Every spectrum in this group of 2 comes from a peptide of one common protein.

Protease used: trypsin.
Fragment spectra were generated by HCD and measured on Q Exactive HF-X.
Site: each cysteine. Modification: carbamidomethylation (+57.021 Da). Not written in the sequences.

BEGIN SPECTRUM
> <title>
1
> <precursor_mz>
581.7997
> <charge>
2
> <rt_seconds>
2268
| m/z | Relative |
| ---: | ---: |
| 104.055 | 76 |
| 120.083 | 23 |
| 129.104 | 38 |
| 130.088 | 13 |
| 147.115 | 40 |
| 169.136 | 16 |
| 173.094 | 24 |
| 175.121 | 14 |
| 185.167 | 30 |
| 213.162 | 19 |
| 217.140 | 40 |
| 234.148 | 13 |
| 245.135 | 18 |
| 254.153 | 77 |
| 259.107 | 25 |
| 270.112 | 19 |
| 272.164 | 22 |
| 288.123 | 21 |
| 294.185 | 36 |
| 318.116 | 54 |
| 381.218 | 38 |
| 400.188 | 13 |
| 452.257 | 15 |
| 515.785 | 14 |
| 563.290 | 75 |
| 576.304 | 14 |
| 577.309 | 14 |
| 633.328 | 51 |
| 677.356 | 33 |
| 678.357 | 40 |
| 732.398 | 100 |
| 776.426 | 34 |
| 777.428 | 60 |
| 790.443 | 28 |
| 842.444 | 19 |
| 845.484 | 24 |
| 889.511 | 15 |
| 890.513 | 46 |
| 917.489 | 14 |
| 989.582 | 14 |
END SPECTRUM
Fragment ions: y1+ +K 147.115, y2+ +S 234.148, y6+ 633.328, y7+ +V 732.398, y8+ +I 845.484, b3+ +ADM 318.116, y1-H2O+ 129.104, y1-NH3+ 130.088, int(VAND) 400.188, immonium M 104.055
Peptide: ADMIVANDVSK
Reliability: secure
Looks chimeric with: ATVIVTAGSVDK [z=2] - b2+ 173.094, b3+ 272.164, y6+ 576.304, y7+ 677.356, y8+ 776.426, y9+ 889.511

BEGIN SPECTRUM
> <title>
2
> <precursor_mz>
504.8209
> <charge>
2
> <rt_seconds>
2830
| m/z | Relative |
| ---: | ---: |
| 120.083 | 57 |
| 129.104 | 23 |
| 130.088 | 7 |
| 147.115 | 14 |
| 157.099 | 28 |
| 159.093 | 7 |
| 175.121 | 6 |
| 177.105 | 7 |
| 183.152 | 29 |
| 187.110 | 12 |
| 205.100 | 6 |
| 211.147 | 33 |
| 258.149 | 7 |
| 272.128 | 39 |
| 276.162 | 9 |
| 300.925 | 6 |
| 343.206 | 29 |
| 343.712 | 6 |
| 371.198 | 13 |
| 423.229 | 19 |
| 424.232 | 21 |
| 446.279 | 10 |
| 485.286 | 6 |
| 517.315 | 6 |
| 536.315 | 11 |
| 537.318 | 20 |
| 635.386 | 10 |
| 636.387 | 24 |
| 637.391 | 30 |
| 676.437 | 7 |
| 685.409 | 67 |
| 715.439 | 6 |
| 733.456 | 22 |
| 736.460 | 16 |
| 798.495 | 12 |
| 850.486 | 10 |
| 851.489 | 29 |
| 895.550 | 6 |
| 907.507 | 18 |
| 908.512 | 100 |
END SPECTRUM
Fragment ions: y1+ +R 175.121, y6+ 685.409, y6++ 343.206, y7+ +L 798.495, y8+ +P 895.550, b2+ +LP 211.147, a2+ 183.152
Peptide: LPLPVNVTR
Reliability: secure
Looks chimeric with: VGDVVLFEK [z=2] - y1+ 147.115, b2+ 157.099, b3+ 272.128, b4+ 371.198, y3+ 423.229, y4+ 536.315, y5+ 635.386

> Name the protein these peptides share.
Coenzyme A biosynthesis bifunctional protein CoaBC (coaBC, A0AAW8RBM8, Carnobacterium divergens).

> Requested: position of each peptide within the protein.
LPLPVNVTR (242-250), ADMIVANDVSK (345-355).

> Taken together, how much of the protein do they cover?
Sequence coverage: 20/401 residues, 5%.